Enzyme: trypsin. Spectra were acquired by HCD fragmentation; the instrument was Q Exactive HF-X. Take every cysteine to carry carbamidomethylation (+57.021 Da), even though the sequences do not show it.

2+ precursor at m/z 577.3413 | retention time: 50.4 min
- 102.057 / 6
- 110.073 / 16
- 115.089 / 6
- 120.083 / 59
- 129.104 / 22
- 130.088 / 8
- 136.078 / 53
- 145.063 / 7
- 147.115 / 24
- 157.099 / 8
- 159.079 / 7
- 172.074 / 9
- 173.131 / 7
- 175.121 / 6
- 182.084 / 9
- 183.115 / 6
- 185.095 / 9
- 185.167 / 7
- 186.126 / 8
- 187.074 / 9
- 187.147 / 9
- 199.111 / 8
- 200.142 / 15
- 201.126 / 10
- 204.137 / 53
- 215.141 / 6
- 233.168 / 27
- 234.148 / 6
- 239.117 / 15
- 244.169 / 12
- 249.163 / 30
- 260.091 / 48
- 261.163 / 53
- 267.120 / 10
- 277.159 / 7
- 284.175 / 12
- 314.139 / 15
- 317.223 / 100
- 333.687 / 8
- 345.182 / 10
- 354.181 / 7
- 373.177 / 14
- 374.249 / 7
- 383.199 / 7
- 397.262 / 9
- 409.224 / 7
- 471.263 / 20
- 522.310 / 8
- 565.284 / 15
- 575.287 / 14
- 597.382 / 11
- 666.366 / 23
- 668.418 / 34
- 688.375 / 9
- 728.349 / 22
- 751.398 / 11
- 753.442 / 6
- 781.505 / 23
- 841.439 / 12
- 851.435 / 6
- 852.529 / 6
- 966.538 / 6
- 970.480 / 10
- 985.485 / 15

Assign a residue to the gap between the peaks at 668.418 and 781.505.
A gap of 113.087 fits leucine or isoleucine (L/I), residue mass 113.084.

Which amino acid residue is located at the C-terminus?
Lysine, symbol K.

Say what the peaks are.
- 110.073: imm(H)
- 129.104: y1-H2O
- 130.088: y1-NH3
- 145.063: b2
- 147.115: y1
- 260.091: b3
- 345.182: a4
- 373.177: b4
- 397.262: y3
- 597.382: y5
- 668.418: y6
- 781.505: y7

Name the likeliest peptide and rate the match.
SGDLLASIHLK - 99%

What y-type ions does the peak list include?
y1, y3, y5, y6 and y7.